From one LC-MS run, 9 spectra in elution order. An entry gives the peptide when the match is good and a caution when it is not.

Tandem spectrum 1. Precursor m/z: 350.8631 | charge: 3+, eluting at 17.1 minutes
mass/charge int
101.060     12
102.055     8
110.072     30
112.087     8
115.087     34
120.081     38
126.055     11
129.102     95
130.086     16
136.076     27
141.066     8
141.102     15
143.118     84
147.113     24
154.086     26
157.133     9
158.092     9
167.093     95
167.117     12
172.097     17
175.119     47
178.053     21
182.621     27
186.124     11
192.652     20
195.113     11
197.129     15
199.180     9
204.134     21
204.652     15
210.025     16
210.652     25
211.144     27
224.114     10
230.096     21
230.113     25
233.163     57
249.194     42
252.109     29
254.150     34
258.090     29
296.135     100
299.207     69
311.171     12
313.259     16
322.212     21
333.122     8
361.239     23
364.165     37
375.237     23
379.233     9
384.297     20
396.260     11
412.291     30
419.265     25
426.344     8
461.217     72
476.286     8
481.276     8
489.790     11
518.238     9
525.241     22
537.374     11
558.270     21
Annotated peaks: 147.113 (y1+), 204.134 (y2+), 364.165 (y3+), 461.217 (y4+), 558.270 (y5+), 299.207 (b2+), 396.260 (b3+), 129.102 (y1-H2O+), 130.086 (y1-NH3+), 186.124 (y2-H2O+), 141.102 (b2-H2O++), 379.233 (b3-NH3+), 476.286 (b4-NH3+), 143.118 (a1+)
Shortlist: {"[Carbamidomethyl]-LKPPPPC[Carbamidomethyl]GK": "low, 45%", "LK[Carbamidomethyl]PPPPC[Carbamidomethyl]GK": "very low, 20%"}
Localization is not certain.

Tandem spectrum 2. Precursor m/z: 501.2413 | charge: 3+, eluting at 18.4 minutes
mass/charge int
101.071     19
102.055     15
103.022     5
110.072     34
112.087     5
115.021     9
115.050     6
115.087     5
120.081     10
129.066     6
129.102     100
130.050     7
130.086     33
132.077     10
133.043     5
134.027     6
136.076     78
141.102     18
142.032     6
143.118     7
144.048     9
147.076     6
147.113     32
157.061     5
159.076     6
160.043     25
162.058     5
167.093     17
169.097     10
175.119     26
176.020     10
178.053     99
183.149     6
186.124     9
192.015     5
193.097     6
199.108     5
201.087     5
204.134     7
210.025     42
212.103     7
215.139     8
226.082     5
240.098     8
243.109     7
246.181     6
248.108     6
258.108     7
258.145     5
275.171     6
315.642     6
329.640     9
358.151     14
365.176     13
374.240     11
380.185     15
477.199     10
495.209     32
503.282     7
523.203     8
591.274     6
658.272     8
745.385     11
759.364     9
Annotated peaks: 147.113 (y1+), 246.181 (y2+), 374.240 (y4+), 503.282 (y5+), 745.385 (y7+), 358.151 (b2+), 495.209 (b3+), 248.108 (b3++), 658.272 (b4+), 329.640 (b4++), 129.102 (y1-H2O+), 130.086 (y1-NH3+), 477.199 (b3-H2O+), 240.098 (int(EGA-H2O)), 258.108 (int(EGA)), 101.071 (Imm-Q), 102.055 (Imm-E), 110.072 (Imm-H), 136.076 (Imm-Y)
Shortlist: {"YH[Carbamidomethyl]HYVNQEGAVK": "very low, 25%", "[Carbamidomethyl]-YHHYVNQEGAVK": "very low, 10%"}
Localization is not certain.

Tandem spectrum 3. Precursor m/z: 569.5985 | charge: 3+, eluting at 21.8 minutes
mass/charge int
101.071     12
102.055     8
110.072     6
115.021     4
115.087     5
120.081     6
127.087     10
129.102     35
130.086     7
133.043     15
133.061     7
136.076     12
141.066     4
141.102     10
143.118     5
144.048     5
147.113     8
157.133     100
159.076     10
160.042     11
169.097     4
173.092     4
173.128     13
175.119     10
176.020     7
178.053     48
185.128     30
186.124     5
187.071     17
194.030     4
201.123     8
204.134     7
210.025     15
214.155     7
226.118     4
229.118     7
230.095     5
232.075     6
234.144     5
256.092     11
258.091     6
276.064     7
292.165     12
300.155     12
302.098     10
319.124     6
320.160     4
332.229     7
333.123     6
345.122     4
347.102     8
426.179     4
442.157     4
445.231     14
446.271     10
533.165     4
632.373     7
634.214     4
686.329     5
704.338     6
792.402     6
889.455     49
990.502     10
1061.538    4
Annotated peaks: 147.113 (y1+), 332.229 (y2+), 446.271 (y3+), 632.373 (y5+), 792.402 (y6+), 889.455 (y7+), 445.231 (y7++), 990.502 (y8+), 1061.538 (y9+), 185.128 (b2+), 300.155 (b3+), 129.102 (y1-H2O+), 130.086 (y1-NH3+), 157.133 (a2+), 302.098 (int(DAD)), 333.123 (int(C[Carbamidomethyl]AT)), 345.122 (int(PC[Carbamidomethyl]S)), 347.102 (int(ADC[Carbamidomethyl])), 133.043 (Imm-C(cam))
Shortlist: {"ALDADC[Carbamidomethyl]ATPC[Carbamidomethyl]SVNK[Carbamidomethyl]K": "moderate, 75%"}

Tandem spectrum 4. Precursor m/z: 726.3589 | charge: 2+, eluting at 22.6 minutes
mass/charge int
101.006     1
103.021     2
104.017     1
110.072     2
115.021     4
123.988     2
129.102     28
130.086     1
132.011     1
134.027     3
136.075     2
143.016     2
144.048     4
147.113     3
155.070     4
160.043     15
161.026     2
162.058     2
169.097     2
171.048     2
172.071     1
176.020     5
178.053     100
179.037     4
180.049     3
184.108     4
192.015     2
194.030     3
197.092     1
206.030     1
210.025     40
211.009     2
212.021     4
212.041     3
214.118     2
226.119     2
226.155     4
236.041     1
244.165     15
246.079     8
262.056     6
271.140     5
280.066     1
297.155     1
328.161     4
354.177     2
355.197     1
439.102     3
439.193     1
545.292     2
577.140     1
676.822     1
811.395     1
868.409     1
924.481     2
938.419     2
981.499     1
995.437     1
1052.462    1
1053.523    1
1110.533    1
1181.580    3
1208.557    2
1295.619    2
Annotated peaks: 147.113 (y1+), 244.165 (y2+), 545.292 (y5+), 811.395 (y7+), 924.481 (y8+), 1053.523 (y9+), 1181.580 (y11+), 1295.619 (y12+), 271.140 (b2+), 328.161 (b3+), 1208.557 (b11+), 130.086 (y1-NH3+), 226.155 (y2-H2O+), 355.197 (y3-H2O+), 129.102 (a1+), 439.193 (int(EHTA)), 110.072 (Imm-H)
Shortlist: {"[Carbamidomethyl]-VNGAEIEHTAEPK": "very low, 30%", "VNGAEIEH[Carbamidomethyl]TAEPK": "very low, 30%", "VNGAE[Carbamidomethyl]IEHTAEPK": "very low, 5%"}
Localization is not certain.

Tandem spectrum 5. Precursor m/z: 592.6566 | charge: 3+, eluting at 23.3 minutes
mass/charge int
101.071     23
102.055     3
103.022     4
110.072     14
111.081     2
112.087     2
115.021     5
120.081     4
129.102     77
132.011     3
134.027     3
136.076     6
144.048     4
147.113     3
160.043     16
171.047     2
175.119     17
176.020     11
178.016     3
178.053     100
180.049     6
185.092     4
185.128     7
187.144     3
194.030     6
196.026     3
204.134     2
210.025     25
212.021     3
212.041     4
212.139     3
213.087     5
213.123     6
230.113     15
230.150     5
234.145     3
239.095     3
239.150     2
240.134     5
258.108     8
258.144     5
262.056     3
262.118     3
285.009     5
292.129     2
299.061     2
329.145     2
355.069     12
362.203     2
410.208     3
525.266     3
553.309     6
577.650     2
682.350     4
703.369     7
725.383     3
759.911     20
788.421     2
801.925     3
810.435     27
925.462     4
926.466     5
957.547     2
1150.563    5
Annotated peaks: 175.119 (y1+), 553.309 (y4+), 682.350 (y5+), 410.208 (y6++), 1150.563 (y9+), 703.369 (y11++), 759.911 (y12++), 810.435 (y13++), 258.144 (b2+), 957.547 (b8+), 801.925 (y13-NH3++), 240.134 (b2-H2O+), 129.102 (a1+), 230.150 (a2+), 102.055 (Imm-E), 110.072 (Imm-H), 112.087 (Imm-R-NH3), 136.076 (Imm-Y)
Shortlist: {"[Carbamidomethyl]-VTIVRPYAHESYKR": "high, 85%"}

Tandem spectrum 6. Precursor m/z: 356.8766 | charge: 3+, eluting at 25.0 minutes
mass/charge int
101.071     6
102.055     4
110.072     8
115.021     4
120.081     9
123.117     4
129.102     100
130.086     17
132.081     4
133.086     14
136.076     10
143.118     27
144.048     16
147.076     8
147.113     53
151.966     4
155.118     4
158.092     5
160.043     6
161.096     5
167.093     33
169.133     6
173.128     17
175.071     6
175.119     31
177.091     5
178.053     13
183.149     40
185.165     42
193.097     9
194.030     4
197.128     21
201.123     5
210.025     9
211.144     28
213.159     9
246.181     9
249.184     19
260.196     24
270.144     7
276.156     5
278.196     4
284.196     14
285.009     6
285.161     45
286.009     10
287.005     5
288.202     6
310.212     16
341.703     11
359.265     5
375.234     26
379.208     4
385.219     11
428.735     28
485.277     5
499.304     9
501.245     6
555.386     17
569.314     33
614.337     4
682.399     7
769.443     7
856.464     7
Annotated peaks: 175.119 (y1+), 288.202 (y2+), 375.234 (y3+), 569.314 (y4+), 285.161 (y4++), 682.399 (y5+), 341.703 (y5++), 385.219 (y6++), 856.464 (y7+), 428.735 (y7++), 485.277 (y8++), 213.159 (b2+), 158.092 (y1-NH3+), 276.156 (y4-H2O++), 185.165 (a2+), 110.072 (Imm-H)
Shortlist: {"VLSSIH[Carbamidomethyl]SLR": "high, 90%"}

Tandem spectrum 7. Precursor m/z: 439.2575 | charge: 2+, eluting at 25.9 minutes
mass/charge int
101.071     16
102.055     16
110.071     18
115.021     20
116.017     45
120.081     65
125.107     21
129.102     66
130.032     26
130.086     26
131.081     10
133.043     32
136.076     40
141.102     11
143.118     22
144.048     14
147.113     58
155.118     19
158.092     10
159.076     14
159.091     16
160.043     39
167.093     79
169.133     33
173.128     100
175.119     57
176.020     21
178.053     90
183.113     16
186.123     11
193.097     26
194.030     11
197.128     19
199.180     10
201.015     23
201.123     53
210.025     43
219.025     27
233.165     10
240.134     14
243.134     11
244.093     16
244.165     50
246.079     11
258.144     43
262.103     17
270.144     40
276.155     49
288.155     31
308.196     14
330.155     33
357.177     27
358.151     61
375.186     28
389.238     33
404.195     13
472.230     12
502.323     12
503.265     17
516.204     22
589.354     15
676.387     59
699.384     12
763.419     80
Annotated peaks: 147.113 (y1+), 276.155 (y2+), 389.238 (y3+), 502.323 (y4+), 589.354 (y5+), 676.387 (y6+), 763.419 (y7+), 201.123 (b2+), 288.155 (b3+), 375.186 (b4+), 129.102 (y1-H2O+), 130.086 (y1-NH3+), 258.144 (y2-H2O+), 183.113 (b2-H2O+), 270.144 (b3-H2O+), 357.177 (b4-H2O+), 173.128 (a2+), 244.093 (int(SSS-H2O)), 262.103 (int(SSS)), 102.055 (Imm-E)
Shortlist: {"LSSSLIEK via the M+1 peak": "very high, 99%"}

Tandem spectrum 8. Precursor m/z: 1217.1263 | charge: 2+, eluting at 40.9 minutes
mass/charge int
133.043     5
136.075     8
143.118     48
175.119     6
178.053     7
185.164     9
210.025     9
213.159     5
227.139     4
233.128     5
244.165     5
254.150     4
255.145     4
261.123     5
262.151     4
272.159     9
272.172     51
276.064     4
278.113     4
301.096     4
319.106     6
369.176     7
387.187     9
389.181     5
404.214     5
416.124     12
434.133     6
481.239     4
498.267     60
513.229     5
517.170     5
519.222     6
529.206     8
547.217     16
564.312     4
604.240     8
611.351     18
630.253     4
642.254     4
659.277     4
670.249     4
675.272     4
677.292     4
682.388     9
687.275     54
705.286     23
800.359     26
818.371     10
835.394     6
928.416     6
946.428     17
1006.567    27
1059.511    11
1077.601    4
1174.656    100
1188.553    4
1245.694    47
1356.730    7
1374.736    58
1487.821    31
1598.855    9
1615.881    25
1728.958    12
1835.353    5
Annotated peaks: 175.119 (y1+), 272.172 (y2+), 498.267 (y4+), 611.351 (y5+), 682.388 (y6+), 1006.567 (y9+), 1077.601 (y10+), 1174.656 (y11+), 1245.694 (y12+), 1374.736 (y13+), 1487.821 (y14+), 1615.881 (y15+), 1728.958 (y16+), 272.159 (b2+), 387.187 (b3+), 547.217 (b4+), 604.240 (b5+), 705.286 (b6+), 818.371 (b7+), 946.428 (b8+), 1059.511 (b9+), 1188.553 (b10+), 255.145 (y2-NH3+), 481.239 (y4-NH3+), 1356.730 (y13-H2O+), 1598.855 (y15-NH3+), 254.150 (b2-H2O+), 369.176 (b3-H2O+), 529.206 (b4-H2O+), 687.275 (b6-H2O+), 800.359 (b7-H2O+), 928.416 (b8-H2O+), 143.118 (a1+), 244.165 (a2+), 519.222 (a4+), 677.292 (a6+), 276.064 (int(DC[Carbamidomethyl])), 301.096 (int(C[Carbamidomethyl]GT-H2O)), 319.106 (int(C[Carbamidomethyl]GT)), 434.133 (int(TDC[Carbamidomethyl]G)), 564.312 (int(PAPNLA)), 133.043 (Imm-C(cam))
Shortlist: {"[Carbamidomethyl]-LTDC[Carbamidomethyl]GTLQIEAPAPNLALPEPR": "moderate, 70%"}

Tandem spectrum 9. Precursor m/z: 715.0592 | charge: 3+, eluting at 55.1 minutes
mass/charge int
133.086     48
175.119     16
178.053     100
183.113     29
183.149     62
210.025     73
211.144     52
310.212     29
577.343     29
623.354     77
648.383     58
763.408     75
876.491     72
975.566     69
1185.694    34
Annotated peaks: 175.119 (y1+), 577.343 (y5+), 648.383 (y6+), 763.408 (y7+), 876.491 (y8+), 975.566 (y9+), 1185.694 (y11+), 183.149 (int(PI-CO)), 211.144 (int(PI)), 310.212 (int(PIV))
Shortlist: {"QVGGDVAELSPIVLDAFAALR via the M+2 peak": "high, 90%"}

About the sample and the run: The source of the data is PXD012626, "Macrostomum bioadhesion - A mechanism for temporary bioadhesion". Sample organism: Macrostomum lignano. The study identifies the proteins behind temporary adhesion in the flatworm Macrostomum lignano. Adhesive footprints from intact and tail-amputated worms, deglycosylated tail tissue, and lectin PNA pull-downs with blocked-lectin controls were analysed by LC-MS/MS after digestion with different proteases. Sample details: strain: DV1; material: adhesive footprints. Digestion of the proteins employed trypsin. These are HCD spectra acquired on Q Exactive.